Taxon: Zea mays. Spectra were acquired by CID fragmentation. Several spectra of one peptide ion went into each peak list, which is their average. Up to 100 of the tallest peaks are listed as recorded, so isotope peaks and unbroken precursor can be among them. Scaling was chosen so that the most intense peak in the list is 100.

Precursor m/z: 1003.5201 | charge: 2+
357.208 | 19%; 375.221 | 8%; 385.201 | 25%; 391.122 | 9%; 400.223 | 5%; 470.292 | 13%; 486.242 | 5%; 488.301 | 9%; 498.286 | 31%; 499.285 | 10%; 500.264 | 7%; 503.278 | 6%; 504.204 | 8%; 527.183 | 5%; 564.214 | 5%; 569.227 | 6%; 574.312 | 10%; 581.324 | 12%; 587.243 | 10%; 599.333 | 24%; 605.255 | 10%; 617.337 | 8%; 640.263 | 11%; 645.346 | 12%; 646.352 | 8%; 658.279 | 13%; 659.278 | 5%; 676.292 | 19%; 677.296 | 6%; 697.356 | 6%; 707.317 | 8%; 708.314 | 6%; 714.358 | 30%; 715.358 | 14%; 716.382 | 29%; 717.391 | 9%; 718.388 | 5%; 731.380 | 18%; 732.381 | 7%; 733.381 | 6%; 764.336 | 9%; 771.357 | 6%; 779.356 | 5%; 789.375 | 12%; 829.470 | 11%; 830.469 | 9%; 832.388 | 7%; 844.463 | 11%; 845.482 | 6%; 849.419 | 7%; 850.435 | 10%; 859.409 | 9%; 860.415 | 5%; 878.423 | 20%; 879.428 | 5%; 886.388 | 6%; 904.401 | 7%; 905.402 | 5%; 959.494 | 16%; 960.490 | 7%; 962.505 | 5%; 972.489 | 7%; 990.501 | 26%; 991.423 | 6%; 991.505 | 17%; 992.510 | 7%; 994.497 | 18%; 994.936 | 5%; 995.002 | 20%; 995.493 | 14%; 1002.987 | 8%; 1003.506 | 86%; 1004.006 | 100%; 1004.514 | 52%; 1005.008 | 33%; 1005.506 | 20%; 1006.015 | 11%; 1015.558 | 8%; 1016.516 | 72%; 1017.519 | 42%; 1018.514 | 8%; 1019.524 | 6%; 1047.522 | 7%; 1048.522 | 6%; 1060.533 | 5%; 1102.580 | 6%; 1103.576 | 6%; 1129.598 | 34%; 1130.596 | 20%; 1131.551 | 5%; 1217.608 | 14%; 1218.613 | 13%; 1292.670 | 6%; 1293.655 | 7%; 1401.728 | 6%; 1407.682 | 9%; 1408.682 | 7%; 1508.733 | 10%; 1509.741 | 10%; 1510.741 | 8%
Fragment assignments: y4+ = 488.301; y5+ +E = 617.337; y6+ +N = 731.380; y7+ +L = 844.463; y8+ +D = 959.494; y9+ +G = 1016.516; y10+ +L = 1129.598; y11+ +Y = 1292.670; y12+ +D = 1407.682; y13+ +T = 1508.733; b4+ = 385.201; b5+ +L = 498.286; b6+ +T = 599.333; b7+ +D = 714.358; b9+ +YL = 990.501; b10+ +G = 1047.522; y4-H2O+ = 470.292; b6-H2O+ = 581.324; b8-H2O+ = 859.409; b9-H2O+ = 972.489; a4+ = 357.208; a9+ = 962.505; a10+ = 1019.524; parent-H2O++ = 994.497; parent++ = 1003.506; b5+ M+1 = 499.285; b7+ M+1 = 715.358; y6+ M+1 = 732.381; y6+ M+2 = 733.381; b8-H2O+ M+1 = 860.415; y8+ M+1 = 960.490; b9+ M+1 = 991.505; b9+ M+2 = 992.510; parent-H2O++ M+1 = 995.002; parent-H2O++ M+2 = 995.493; parent++ M+1 = 1004.006; parent++ M+2 = 1004.514; parent++ M+3 = 1005.008; y9+ M+1 = 1017.519; y9+ M+2 = 1018.514; b10+ M+1 = 1048.522; y10+ M+1 = 1130.596; y11+ M+1 = 1293.655; y12+ M+1 = 1408.682; y13+ M+1 = 1509.741; y13+ M+2 = 1510.741
Suggested sequence: VADVLTDYLGDLNEDIIK
Match confidence: 0.99
Could also be: none found
Modifications: none
Order taken from the database: V1-V4, D15-K18